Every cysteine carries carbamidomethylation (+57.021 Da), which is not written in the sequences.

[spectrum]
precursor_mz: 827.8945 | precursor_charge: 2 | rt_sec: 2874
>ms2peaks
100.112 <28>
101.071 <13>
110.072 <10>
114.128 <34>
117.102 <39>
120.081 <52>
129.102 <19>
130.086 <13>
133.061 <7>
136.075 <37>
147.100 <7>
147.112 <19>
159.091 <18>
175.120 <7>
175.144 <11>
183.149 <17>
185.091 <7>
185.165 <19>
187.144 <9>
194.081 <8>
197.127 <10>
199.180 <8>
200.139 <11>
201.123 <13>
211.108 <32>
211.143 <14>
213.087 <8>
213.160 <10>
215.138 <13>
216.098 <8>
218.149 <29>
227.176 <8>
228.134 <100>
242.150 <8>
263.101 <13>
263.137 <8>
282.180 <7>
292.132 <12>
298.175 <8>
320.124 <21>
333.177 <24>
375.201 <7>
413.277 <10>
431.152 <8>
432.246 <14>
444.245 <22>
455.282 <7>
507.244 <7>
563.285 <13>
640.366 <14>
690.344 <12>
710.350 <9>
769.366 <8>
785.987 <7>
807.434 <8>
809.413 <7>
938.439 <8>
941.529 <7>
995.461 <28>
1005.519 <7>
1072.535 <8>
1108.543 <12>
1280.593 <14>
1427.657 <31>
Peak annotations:
mz,ion
147.112,y1+ +K
218.149,y2+ +A
333.177,y3+ +D
432.246,y4+ +V
563.285,y5+ +M
710.350,y6+ +F
938.439,y8+ +NN
995.461,y9+ +G
1108.543,y10+ +L
1280.593,y12+ +GD
1427.657,y13+ +F
228.134,b2+ +VQ
375.201,b3+ +F
129.102,y1-H2O+
130.086,y1-NH3+
201.123,y2-NH3+
769.366,y14-H2O++
211.108,b2-NH3+
200.139,a2+
320.124,internal-FGD
101.071,imm Q
120.081,imm F
Match: VQFGDLGNNFMVDAK, confident
Molecular formula: C73H111N19O23S
Share of listed intensity explained: 49%
Measured neutral mass: 1653.774 Da

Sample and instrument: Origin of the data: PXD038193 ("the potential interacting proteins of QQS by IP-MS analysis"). Sample organism: Arabidopsis thaliana. The study looks for proteins that interact with QQS in Arabidopsis anthers at flower stages 12-15. Anthers from plants overexpressing tagged QQS (35S:QQS-Flag or 35S:QQS-GFP) and from wild type were immunoprecipitated with anti-FLAG or anti-GFP and analysed by MS. Wild type serves as the background control for each tag. Sample conditions: material: anthers; time: flower stage 12-15; genotype: wild type; extract: anti-FLAG immunoprecipitation. The sample was digested using trypsin. Fragmentation: HCD; instrument: LTQ.